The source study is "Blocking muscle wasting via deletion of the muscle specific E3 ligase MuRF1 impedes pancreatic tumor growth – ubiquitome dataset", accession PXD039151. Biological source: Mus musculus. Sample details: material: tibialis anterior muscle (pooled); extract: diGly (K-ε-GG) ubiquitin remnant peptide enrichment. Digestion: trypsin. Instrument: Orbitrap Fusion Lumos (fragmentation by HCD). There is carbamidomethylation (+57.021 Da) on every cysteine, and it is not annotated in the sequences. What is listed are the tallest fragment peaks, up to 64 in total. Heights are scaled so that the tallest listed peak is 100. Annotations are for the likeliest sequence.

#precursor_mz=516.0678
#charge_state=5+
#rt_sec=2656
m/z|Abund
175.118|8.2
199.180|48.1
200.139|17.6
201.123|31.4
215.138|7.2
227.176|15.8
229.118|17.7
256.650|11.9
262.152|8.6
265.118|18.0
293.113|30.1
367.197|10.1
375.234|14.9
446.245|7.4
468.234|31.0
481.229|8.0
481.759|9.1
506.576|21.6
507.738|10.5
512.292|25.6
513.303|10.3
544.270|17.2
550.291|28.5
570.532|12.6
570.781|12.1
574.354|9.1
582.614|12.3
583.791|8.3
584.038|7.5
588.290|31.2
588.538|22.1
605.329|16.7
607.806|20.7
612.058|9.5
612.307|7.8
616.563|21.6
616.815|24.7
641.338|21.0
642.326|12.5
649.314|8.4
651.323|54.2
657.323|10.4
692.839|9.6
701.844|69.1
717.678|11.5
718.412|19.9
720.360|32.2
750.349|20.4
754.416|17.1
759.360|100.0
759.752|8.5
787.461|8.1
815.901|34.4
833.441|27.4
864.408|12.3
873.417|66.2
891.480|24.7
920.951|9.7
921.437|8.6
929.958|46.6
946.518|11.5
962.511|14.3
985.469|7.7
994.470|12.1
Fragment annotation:
175.118	y1
262.152	y2
375.234	y3
512.292	y4
256.650	y4++
641.338	y5
754.416	y6
891.480	y7
446.245	y7++
962.511	y8
481.759	y8++
550.291	y9++
367.197	y9+++
607.806	y10++
651.323	y11++
701.844	y12++
468.234	y12+++
759.360	y13++
506.576	y13+++
815.901	y14++
544.270	y14+++
873.417	y15++
582.614	y15+++
929.958	y16++
994.470	y17++
717.678	y18+++
227.176	b2
718.412	b6
946.518	b8
642.326	y11-H2O++
692.839	y12-H2O++
750.349	y13-H2O++
864.408	y15-H2O++
920.951	y16-H2O++
921.437	y16-NH3++
985.469	y17-H2O++
199.180	a2
200.139	int(AK)
201.123	int(IS)
229.118	int(ID)
265.118	int(YE-CO)
293.113	int(YE)
Best candidate: ILAKYEIDLDTSDHAHLEHISR
Match probability: 99%
Modifications: none; Theoretical neutral mass: 2575.3031 Da; Precursor mass error: -0.2 ppm; Backbone bonds with an ion: 19 of 21; From protein: ATP-dependent 6-phosphofructokinase, muscle type (Pfkm, P47857); Position in protein: 751-772